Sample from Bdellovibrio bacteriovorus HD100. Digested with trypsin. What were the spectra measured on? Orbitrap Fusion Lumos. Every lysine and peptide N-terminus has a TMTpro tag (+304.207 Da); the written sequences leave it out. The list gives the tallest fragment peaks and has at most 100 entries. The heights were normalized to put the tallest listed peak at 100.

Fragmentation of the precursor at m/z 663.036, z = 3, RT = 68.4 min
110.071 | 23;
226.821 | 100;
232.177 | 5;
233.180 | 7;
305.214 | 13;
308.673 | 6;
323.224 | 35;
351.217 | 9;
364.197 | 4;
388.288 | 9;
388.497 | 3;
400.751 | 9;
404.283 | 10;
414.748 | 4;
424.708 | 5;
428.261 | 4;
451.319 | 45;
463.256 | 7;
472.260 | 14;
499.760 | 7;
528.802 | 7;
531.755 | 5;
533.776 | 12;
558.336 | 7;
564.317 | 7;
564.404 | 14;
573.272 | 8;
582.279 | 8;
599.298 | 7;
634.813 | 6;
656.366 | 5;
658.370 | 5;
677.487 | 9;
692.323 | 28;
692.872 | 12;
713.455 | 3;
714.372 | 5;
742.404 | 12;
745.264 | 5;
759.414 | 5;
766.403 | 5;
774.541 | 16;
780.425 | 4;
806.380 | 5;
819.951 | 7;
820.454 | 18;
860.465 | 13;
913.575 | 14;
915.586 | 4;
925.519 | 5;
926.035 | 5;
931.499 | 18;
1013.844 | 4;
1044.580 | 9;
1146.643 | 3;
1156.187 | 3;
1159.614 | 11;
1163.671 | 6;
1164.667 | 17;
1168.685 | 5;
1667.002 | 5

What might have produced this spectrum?
HSSIVDLATTMVVGPR (confidence 99%)

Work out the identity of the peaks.
428.261: y4, 658.370: y6, 759.414: y7, 860.465: y8, 931.499: y9, 1044.580: y10, 1159.614: y11, 308.673: b3 2+, 414.748: b5 2+, 472.260: b6 2+, 528.802: b7 2+, 564.317: b8 2+, 780.425: b12 2+, 463.256: b6-H2O 2+, 656.366: b10-H2O 2+, 110.071: imm(H), 305.214: cleaved tag